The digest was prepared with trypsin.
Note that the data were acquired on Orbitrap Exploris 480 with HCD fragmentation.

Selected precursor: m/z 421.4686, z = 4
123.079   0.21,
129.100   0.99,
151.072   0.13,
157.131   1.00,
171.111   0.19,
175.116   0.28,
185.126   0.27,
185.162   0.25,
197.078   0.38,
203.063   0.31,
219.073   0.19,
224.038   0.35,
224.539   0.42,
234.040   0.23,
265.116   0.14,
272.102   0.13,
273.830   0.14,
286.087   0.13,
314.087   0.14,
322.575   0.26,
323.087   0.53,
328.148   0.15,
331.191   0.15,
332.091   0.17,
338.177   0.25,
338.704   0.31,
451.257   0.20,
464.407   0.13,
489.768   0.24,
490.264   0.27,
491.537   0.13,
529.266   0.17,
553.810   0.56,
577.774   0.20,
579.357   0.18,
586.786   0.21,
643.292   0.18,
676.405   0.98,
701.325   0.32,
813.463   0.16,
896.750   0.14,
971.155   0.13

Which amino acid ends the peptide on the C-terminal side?
Arginine, written R.

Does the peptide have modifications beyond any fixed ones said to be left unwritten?
No, none.

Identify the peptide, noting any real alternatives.
#1 ALPTENDEHPKIYR (confidence 0.99)

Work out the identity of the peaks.
  157.131 a2
  175.116 y1
  185.126 b2
  338.177 y2
  338.704 y5++
  451.257 y3
  529.266 y8++
  577.774 y9-NH3++
  579.357 y4
  676.405 y5
  701.325 y11++
  813.463 y6

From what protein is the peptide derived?
Large ribosomal subunit protein eL20x (RPL18AC, Q9LUD4), residues 15 to 28 (shared; other genes: 1).

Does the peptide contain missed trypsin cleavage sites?
The count is 1, after K11.

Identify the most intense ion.
The signal at m/z 157.131 corresponds to a2, namely the first 2 residues (AL), charge 1+, minus CO.